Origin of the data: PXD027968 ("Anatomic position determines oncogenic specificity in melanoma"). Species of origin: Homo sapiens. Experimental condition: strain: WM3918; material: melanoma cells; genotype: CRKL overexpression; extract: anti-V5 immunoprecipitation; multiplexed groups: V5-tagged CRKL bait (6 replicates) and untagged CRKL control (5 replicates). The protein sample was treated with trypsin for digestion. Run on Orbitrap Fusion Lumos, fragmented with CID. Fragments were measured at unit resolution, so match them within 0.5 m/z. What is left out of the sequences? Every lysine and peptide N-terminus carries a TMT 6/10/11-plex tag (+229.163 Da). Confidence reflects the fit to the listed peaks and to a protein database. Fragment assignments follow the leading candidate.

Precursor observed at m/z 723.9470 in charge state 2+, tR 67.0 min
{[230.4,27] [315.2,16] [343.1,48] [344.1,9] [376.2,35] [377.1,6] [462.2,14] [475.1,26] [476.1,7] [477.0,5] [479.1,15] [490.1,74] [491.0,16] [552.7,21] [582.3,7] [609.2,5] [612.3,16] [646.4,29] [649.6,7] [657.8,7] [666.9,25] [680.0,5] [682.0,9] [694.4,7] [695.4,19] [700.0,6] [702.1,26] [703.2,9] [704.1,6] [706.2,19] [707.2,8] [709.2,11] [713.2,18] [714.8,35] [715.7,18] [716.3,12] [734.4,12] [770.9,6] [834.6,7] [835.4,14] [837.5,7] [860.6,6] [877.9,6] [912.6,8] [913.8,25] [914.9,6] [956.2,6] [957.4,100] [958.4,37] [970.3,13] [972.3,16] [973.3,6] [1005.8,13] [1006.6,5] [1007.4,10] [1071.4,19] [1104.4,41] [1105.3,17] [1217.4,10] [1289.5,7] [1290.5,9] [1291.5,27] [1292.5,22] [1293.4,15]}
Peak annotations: b1 = 343.1; y1 = 376.2; y1 M+1 = 377.1; a2 = 462.2; y2 = 475.1; y2 M+1 = 476.1; y6(2+) = 479.1; b2 = 490.1; b2 M+1 = 491.0; y7(2+) = 552.7; y3 = 612.3; y4 = 713.2; precursor-H2O(2+) = 714.8; b4-H2O = 716.3; b5 = 835.4; y6 = 957.4; y6 M+1 = 958.4; b6 = 972.3; b6 M+1 = 973.3; b7 = 1071.4; y7 = 1104.4; y7 M+1 = 1105.3
Rank 1: LFPFTHVK - confident
Modifications: only the fixed ones; Formula: C66[13C]8H113N13[15N]2O14; Calculated mass: 1445.8801 Da; Precursor mass error: -0.4 ppm; Matched intensity: 54%; Bond coverage: 6 of 7; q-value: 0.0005; Protein match: Crk-like protein (CRKL, P46109); Taxon: Homo sapiens; Neutral mass: 1445.879 Da; Peptide ends: one end was not made by the enzyme; Order not fixed by the main ion series: P3-F4